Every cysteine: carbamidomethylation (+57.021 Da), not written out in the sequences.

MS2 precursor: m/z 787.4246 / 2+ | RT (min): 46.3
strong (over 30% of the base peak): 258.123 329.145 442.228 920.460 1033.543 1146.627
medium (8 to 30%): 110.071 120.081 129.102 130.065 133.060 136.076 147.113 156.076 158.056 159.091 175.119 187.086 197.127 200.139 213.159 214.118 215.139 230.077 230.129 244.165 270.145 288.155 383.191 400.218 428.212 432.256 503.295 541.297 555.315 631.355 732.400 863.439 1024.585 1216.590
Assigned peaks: 175.119 [y1 +R] | 432.256 [y4 +GLS] | 503.295 [y5 +A] | 631.355 [y6 +Q] | 732.400 [y7 +T] | 863.439 [y8 +M] | 920.460 [y9 +G] | 1033.543 [y10 +L] | 1146.627 [y11 +L] | 214.118 [b2 +VN] | 329.145 [b3 +D] | 428.212 [b4 +V] | 541.297 [b5 +L] | 400.218 [a4] | 213.159 [internal VL] | 230.077 [internal ND] | 442.228 [internal NDVL]
Potential peptides:
* VNDVLLGMTQAGLSR (high)
Modifications: none
Calculated monoisotopic mass: 1572.8294 Da
Error: +3.3 ppm
Explained intensity: 60%
Neutral mass: 1572.835 Da

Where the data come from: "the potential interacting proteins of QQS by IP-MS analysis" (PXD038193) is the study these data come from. Organism: Arabidopsis thaliana. Experimental condition: material: anthers; time: flower stage 12-15; genotype: wild type; extract: anti-FLAG immunoprecipitation. Cleaved with trypsin. These are HCD spectra acquired on LTQ.